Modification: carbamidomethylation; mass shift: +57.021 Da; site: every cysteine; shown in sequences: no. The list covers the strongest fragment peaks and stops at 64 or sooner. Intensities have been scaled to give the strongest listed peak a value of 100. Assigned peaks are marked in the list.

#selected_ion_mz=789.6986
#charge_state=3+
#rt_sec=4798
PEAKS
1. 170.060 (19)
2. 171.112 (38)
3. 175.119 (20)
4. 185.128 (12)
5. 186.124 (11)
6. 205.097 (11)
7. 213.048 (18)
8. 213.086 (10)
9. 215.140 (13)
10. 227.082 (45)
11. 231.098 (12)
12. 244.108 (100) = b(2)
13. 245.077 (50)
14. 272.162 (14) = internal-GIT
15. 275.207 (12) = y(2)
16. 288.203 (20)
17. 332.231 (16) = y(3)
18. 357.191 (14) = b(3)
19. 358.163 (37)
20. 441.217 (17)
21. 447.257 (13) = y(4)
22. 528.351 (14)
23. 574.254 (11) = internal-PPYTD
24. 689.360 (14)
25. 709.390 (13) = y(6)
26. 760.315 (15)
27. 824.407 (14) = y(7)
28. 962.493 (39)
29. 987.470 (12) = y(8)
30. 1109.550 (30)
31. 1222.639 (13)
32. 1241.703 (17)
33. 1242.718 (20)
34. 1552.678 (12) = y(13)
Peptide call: WGITPPYTDADYYDYVDGKK (confidence 90%)
Chemical formula: C111H151N23O35
Precursor error: -0.1 ppm
Intensity explained: 32%
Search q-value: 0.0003
Precursor neutral mass: 2366.074 Da

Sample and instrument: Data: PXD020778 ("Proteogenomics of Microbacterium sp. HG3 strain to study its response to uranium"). Taxonomy: Microbacterium sp. The sample: strain: HG3. The protein sample was treated with trypsin for digestion. The spectra were recorded on Q Exactive HF.